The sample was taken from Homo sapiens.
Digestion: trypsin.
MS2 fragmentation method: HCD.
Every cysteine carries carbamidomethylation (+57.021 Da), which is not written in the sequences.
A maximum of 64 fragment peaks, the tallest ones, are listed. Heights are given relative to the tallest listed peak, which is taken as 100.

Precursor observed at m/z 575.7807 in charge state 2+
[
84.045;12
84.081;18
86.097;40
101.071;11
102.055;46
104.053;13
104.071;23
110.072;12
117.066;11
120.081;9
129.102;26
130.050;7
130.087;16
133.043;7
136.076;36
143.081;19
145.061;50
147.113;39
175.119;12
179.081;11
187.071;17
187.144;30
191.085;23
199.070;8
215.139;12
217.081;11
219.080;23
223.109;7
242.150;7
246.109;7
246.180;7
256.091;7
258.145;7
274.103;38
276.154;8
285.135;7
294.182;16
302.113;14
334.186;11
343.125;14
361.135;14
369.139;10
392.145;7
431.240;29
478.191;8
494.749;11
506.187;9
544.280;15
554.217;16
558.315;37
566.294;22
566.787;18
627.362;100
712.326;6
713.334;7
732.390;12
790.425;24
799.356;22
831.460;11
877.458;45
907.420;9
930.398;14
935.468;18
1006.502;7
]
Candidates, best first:
#1 SGESYPVHFK: 99%
Modified residues: none | Elemental formula: C53H75N13O16 | Monoisotopic mass: 1149.5455 Da | Precursor mass error: +1.2 ppm | Matched intensity: 56% | Bonds covered: 7 of 9 | Protein: Zinc finger protein 644 (ZNF644, Q9H582) | Position in protein: 753-762 | Species: Homo sapiens | Measured neutral mass: 1149.547 Da | Order not fixed by the main ion series: S1-G2, P6-V7
Interpreted peaks: y_1 = 147.113, y_2 = 294.182, y_3 = 431.240, y_5 = 627.362, y_6 = 790.425, y_7 = 877.458, y_8 = 1006.502, b_2 = 145.061, b_3 = 274.103, b_4 = 361.135, y_1-H2O = 129.102, y_1-NH3 = 130.087, y_8-H2O^2+ = 494.749, b_3-H2O = 256.091, b_4-H2O = 343.125, b_5-H2O = 506.187, a_2 = 117.066, a_3 = 246.109, internal GE = 187.071, internal ES-H2O = 199.070, internal ES = 217.081, internal HF = 285.135, internal PVH = 334.186, imm(E-H2O) = 84.045, imm(K-NH3) = 84.081, imm(E) = 102.055, imm(H) = 110.072, imm(F) = 120.081, imm(Y) = 136.076